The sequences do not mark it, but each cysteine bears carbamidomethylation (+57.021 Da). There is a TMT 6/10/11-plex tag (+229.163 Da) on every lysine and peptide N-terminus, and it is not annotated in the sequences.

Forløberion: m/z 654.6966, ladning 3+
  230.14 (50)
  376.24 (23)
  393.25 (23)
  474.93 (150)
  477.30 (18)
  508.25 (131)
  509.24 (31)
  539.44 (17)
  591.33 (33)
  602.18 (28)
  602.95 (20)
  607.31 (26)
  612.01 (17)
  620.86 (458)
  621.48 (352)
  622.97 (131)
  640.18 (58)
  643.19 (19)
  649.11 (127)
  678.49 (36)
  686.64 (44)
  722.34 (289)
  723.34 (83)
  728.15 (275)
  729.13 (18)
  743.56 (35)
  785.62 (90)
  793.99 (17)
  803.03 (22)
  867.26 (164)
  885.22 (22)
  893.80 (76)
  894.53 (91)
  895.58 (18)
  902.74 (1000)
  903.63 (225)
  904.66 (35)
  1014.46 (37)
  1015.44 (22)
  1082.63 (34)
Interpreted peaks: 376.24 is y1, 477.30 is y2, 591.33 is y3, 474.93 is y4^2, 620.86 is y6^2, 678.49 is y7^2, 728.15 is y8^2, 785.62 is y9^2, 393.25 is b1, 508.25 is b2, 607.31 is b3, 722.34 is b4, 885.22 is b5, 1014.46 is b6, 686.64 is b7^2, 743.56 is b8^2, 867.26 is b5-H2O, 649.11 is parent-H2O^3, 509.24 is b2+i, 723.34 is b4+i, 1015.44 is b6+i
Call: YDVDYEKNTK
ID confidence: secure, 99%
Modified residues: only the fixed ones | Theoretical neutral mass: 1961.0714 Da | Precursor mass error: -1.8 ppm | Intensity explained: 49% | Bond coverage: 9 of 9 | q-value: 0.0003 | Organism: Rattus norvegicus | Measured neutral mass: 1961.068 Da | Order not fixed by the main ion series: none

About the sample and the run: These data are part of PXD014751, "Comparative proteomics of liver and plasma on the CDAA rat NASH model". Organism of origin: Rattus norvegicus. Cleavage enzyme: trypsin. Spectra were recorded on Orbitrap Fusion Lumos using CID fragmentation. MS2 resolution: low (0.5 m/z tolerance).